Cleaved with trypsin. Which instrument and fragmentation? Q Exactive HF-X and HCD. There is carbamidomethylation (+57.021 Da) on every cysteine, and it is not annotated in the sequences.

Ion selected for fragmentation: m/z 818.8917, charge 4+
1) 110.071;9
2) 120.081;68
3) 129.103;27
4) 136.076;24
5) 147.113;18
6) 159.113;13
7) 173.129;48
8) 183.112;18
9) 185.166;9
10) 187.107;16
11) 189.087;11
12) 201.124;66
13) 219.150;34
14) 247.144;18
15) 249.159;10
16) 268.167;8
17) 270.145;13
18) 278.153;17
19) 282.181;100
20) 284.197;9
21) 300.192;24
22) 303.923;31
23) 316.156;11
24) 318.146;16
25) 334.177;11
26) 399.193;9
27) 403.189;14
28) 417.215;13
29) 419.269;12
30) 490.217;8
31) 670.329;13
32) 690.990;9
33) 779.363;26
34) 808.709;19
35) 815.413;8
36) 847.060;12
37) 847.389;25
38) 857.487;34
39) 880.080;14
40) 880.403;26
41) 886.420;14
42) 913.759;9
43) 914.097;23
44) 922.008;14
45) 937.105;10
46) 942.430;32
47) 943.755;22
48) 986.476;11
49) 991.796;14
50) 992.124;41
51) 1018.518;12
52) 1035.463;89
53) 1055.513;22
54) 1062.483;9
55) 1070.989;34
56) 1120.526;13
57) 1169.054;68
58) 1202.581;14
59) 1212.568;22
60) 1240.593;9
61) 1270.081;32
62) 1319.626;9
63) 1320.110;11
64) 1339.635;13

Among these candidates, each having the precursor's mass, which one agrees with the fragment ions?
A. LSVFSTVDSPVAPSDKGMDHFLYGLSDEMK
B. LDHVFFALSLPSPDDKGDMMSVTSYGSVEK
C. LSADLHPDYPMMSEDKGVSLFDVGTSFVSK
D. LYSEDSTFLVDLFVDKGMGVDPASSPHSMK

Candidate A: LSVFSTVDSPVAPSDKGMDHFLYGLSDEMK.

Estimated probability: 99%
Peaks accounted for: y1 = 147.113; y2 = 278.153; y7 = 779.363; y8 = 942.430; y9 = 1055.513; y10 = 1202.581; y11 = 1339.635; y11^2 = 670.329; y18^2 = 1035.463; y19^2 = 1070.989; y20^2 = 1120.526; y21^2 = 1169.054; y22^2 = 1212.568; y22^3 = 808.709; y23^2 = 1270.081; y23^3 = 847.060; y24^2 = 1319.626; y24^3 = 880.080; y25^3 = 913.759; y27^3 = 991.796; b2 = 201.124; b3 = 300.192; b20^3 = 690.990; y1-H2O = 129.103; y19-NH3^2 = 1062.483; b2-H2O = 183.112; b3-H2O = 282.181; a2 = 173.129; internal-SV-CO = 159.113; internal-SV = 187.107; internal-ST = 189.087; internal-VF-CO = 219.150; internal-VF = 247.144; internal-PVA = 268.167; internal-SVF = 334.177; Imm-H = 110.071; Imm-F = 120.081; Imm-Y = 136.076; y23^3+i = 847.389; y25^3+i = 914.097; y27^3+i = 992.124